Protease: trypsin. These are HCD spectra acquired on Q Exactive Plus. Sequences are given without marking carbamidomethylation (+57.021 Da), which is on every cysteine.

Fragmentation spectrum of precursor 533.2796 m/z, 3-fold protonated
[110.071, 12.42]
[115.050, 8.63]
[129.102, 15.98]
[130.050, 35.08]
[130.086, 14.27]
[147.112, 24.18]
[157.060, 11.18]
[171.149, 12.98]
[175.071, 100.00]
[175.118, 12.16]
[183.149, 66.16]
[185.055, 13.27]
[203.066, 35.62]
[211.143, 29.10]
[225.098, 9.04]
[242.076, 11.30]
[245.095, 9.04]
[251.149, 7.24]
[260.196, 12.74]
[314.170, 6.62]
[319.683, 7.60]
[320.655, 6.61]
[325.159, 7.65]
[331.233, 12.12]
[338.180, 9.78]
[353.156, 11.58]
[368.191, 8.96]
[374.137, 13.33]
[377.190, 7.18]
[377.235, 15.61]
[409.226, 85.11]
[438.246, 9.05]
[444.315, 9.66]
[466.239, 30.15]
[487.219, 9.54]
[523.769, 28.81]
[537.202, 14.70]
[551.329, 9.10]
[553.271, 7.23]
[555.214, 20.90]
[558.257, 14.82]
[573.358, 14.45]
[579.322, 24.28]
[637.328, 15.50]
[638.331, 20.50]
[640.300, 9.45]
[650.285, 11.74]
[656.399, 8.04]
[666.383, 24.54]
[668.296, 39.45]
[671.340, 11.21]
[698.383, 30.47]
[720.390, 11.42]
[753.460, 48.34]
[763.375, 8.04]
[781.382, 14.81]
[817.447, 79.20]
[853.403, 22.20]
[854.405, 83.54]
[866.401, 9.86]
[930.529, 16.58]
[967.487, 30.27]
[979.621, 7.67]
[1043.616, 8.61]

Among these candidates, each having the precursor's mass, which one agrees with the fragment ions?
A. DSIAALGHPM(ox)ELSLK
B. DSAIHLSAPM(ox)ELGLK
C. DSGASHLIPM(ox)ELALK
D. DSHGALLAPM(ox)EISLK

C

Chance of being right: 0.99
Fragment annotation: 110.071: imm H, 129.102: y1-H2O+, 130.086: y1-NH3+, 147.112: y1+, 175.071: a2+, 183.149: IP-CO internal, 185.055: b2-H2O+, 203.066: b2+, 211.143: IP internal, 225.098: SH internal, 242.076: b3-H2O+, 245.095: PM(ox) internal, 251.149: HL internal, 260.196: y2+, 314.170: ELA internal, 331.233: y3+, 338.180: SHL internal, 353.156: GASH internal, 374.137: PM(ox)E internal, 409.226: y7++, 444.315: y4+, 487.219: IPM(ox)E internal, 537.202: b6-H2O+, 555.214: b6+, 558.257: PM(ox)ELA internal, 573.358: y5+, 640.300: a7+, 650.285: b7-H2O+, 656.399: y6-CH4SO+, 666.383: y13-CH4SO++, 668.296: b7+, 671.340: PM(ox)ELAL internal, 698.383: y13++, 720.390: y6+, 763.375: b8-H2O+, 781.382: b8+, 817.447: y7+, 930.529: y8+, 979.621: y9-CH4SO+, 1043.616: y9+